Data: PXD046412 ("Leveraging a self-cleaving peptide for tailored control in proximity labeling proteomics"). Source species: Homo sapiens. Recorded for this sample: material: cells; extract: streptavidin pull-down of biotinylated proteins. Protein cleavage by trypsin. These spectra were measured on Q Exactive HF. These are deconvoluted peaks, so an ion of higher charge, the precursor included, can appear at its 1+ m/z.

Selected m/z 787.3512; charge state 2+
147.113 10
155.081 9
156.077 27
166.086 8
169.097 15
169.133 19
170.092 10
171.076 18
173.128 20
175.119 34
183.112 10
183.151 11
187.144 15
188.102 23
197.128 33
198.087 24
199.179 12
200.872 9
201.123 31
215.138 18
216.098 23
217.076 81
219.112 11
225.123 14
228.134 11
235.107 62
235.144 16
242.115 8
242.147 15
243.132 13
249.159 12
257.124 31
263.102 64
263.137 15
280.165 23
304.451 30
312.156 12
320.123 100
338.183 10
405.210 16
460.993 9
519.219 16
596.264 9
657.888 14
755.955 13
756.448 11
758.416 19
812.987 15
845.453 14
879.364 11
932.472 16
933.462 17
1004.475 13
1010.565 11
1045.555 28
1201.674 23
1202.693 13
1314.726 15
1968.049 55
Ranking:
- DFGLYVVNM[Oxidation]FDTH, 0.99
Mods: oxidation on M9; Monoisotopic mass: 1572.6919 Da; Error: -2.6 ppm; Share of listed intensity explained: 25%; Cleavages seen: 6 of 12; Order not fixed by the main ion series: D1-F2, L4-V6, V7-M9, F10-D11
Explained peaks:
147.113 10 ?
155.081 9 ?
156.077 27 y(1)
166.086 8 ?
169.097 15 ?
169.133 19 ?
170.092 10 ?
171.076 18 ?
173.128 20 ?
175.119 34 ?
183.112 10 ?
183.151 11 ?
187.144 15 ?
188.102 23 ?
197.128 33 ?
198.087 24 ?
199.179 12 ?
200.872 9 ?
201.123 31 ?
215.138 18 ?
216.098 23 ?
217.076 81 ?
219.112 11 ?
225.123 14 ?
228.134 11 ?
235.107 62 a(2)
235.144 16 ?
242.115 8 ?
242.147 15 ?
243.132 13 ?
249.159 12 ?
257.124 31 y(2)
263.102 64 b(2)
263.137 15 ?
280.165 23 ?
304.451 30 ?
312.156 12 ?
320.123 100 b(3)
338.183 10 ?
405.210 16 ?
460.993 9 ?
519.219 16 y(4)
596.264 9 ?
657.888 14 ?
755.955 13 ?
756.448 11 ?
758.416 19 ?
812.987 15 ?
845.453 14 ?
879.364 11 y(7)
932.472 16 ?
933.462 17 ?
1004.475 13 ?
1010.565 11 ?
1045.555 28 ?
1201.674 23 ?
1202.693 13 ?
1314.726 15 ?
1968.049 55 ?